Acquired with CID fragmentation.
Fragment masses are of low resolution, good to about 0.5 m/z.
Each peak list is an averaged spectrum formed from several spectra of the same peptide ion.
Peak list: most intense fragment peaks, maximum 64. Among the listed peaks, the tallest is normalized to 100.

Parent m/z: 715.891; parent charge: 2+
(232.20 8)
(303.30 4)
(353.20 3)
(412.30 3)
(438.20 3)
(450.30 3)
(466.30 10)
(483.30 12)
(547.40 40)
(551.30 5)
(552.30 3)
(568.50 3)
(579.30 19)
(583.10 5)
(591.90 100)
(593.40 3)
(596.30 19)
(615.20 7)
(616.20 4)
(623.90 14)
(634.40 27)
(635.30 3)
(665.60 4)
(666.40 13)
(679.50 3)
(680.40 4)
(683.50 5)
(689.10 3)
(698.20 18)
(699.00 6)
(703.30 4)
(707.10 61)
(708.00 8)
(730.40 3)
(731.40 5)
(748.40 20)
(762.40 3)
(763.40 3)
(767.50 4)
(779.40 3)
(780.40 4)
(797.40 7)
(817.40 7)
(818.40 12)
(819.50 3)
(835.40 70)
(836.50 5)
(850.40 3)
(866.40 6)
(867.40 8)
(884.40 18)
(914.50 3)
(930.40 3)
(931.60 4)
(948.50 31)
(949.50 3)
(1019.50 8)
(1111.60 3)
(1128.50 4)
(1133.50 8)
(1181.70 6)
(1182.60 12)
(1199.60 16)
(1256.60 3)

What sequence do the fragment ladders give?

The precursor is at m/z 715.891, its charge is 2+, and its neutral mass is 1429.767 Da.

y ions: C-terminus first, starting mass water plus a proton (19.018):
y2 232.20: +213.18 = a mass that would fit G + R, or N + V
y3 303.30: +71.10 = A
y4 450.30: +147.00 = F
y5 547.40: +97.10 = P
y6 634.40: +87.00 = S
y7 748.40: +114.00 = N
y8 835.40: +87.00 = S
y9 948.50: +113.10 = L/I
y10 1019.50: +71.00 = A
y11 1133.50: +114.00 = N
Step from the final y ion to the whole peptide (MH+): 297.27 = a stretch that the mass alone does not identify

b series, read from the N-terminus, starting from a proton (1.007):
b 412.30: +411.29 = a stretch that the mass alone does not identify
b 483.30: +71.00 = A
b 596.30: +113.00 = L/I
b 683.50: +87.20 = S
b 797.40: +113.90 = N
b 884.40: +87.00 = S
b 1128.50: +244.10 = a mass that would fit D + E, or F + P, or L/I + M, or M(+15.99) + P
b 1199.60: +71.10 = A
b 1256.60: +57.00 = G
Step from the final b ion to the whole peptide (MH+ - H2O): 156.16 = R

These singly charged ions give only part of the sequence: <297.27>NALSNSPFAGR. L stands for leucine or isoleucine, which have the same mass.

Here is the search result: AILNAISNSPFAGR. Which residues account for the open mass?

Gap 297.27 -> AIL (297.205)
The whole peptide comes to 1429.768 Da, against 1429.767 measured.

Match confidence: 99%
Fragment annotation: 232.20 is y2, 303.30 is y3, 412.30 is b4, 450.30 is y4, 466.30 is b5-NH3, 483.30 is b5, 547.40 is y5, 579.30 is b6-NH3, 596.30 is b6, 623.90 is y12^2+, 634.40 is y6, 635.30 is y6 isotope, 666.40 is b7-NH3, 680.40 is y13^2+, 683.50 is b7, 707.10 is precursor-H2O^2+, 730.40 is y7-H2O, 731.40 is y7-NH3, 748.40 is y7, 779.40 is b8-H2O, 780.40 is b8-NH3, 797.40 is b8, 817.40 is y8-H2O, 818.40 is y8-NH3, 819.50 is y8-NH3 isotope, 835.40 is y8, 836.50 is y8 isotope, 866.40 is b9-H2O, 867.40 is b9-NH3, 884.40 is b9, 930.40 is y9-H2O, 948.50 is y9, 949.50 is y9 isotope, 1019.50 is y10, 1111.60 is b11-NH3, 1128.50 is b11, 1133.50 is y11, 1181.70 is b12-H2O, 1182.60 is b12-NH3, 1199.60 is b12, 1256.60 is b13